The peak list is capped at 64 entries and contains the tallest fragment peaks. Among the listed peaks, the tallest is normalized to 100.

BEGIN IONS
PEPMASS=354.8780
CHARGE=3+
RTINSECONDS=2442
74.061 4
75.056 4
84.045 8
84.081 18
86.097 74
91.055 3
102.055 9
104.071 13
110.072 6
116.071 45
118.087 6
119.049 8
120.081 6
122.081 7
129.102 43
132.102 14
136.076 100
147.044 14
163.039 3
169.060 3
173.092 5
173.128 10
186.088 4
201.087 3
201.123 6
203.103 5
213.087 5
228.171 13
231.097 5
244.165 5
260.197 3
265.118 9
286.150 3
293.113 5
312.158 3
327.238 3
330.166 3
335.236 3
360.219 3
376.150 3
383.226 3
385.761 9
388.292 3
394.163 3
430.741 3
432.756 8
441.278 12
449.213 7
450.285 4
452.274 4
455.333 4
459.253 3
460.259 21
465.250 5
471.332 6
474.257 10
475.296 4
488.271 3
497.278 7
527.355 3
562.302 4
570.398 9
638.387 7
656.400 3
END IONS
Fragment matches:
116.071,y1
244.165,y2
471.332,y4
570.398,y5
335.236,y6++
385.761,y7++
450.285,y8++
293.113,b2
394.163,b3
441.278,y8-H2O++
376.150,b3-H2O
265.118,a2
312.158,int. ETV-H2O
327.238,int. VVK
330.166,int. ETV
455.333,int. VKVK
74.061,immonium T
84.045,immonium E-H2O
84.081,immonium K-NH3
102.055,immonium E
136.076,immonium Y
Suggested sequence: YETVVKVKP
Probability correct: 0.99
Modifications: none
Precursor mass error: +0.1 ppm
Cleavages seen: 7 of 8
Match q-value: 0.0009
Source protein: Serine/threonine-protein phosphatase 5 (PPP5C, P53041)
Taxon: Homo sapiens
Residues whose order the peaks leave open: K6-V7

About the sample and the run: Organism of origin: Homo sapiens. Sample details: strain: HMy2.C1R transfected with HLA-B*40:02; material: B lymphoblastoid cells; extract: HLA class I-bound peptides (W6/32 immunoaffinity, acid elution). The peptides under study were measured in the absence of a protease digestion step. Measured on Q Exactive (HCD).